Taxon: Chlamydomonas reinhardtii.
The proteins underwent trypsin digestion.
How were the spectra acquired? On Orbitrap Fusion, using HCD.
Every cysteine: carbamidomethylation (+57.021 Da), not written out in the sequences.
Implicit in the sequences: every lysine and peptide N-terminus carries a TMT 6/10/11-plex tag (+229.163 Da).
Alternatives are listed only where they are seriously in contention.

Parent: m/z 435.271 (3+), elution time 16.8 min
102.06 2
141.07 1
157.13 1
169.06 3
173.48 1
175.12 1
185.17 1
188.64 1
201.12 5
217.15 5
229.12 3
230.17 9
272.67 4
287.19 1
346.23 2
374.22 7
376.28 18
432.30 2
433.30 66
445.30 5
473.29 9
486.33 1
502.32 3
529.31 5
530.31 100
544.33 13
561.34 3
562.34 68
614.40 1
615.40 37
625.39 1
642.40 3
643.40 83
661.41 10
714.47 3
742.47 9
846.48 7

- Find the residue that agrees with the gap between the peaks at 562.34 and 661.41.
  The gap is 99.07, which matches valine (V), residue mass 99.07.

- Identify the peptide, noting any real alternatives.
  GSVGLVEGK
How sure: secure, 99%

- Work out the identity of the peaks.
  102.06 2 imm. E
141.07 1 unassigned
157.13 1 unassigned
169.06 3 unassigned
173.48 1 unassigned
175.12 1 unassigned
185.17 1 unassigned
188.64 1 y1^2
201.12 5 int VE-CO
217.15 5 y2^2
229.12 3 int VE
230.17 9 tag ion
272.67 4 y3-H2O^2
287.19 1 b1
346.23 2 a2
374.22 7 b2
376.28 18 y1
432.30 2 unassigned
433.30 66 y2
445.30 5 a3
473.29 9 b3
486.33 1 unassigned
502.32 3 a4
529.31 5 unassigned
530.31 100 b4
544.33 13 y3-H2O
561.34 3 unassigned
562.34 68 y3
614.40 1 unassigned
615.40 37 a5
625.39 1 b5-H2O
642.40 3 unassigned
643.40 83 b5
661.41 10 y4
714.47 3 a6
742.47 9 b6
846.48 7 unassigned

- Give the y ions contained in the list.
  y1, y2, y3 and y4.

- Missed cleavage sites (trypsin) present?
  None were missed.

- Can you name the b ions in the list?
  b1, b2, b3, b4, b5 and b6.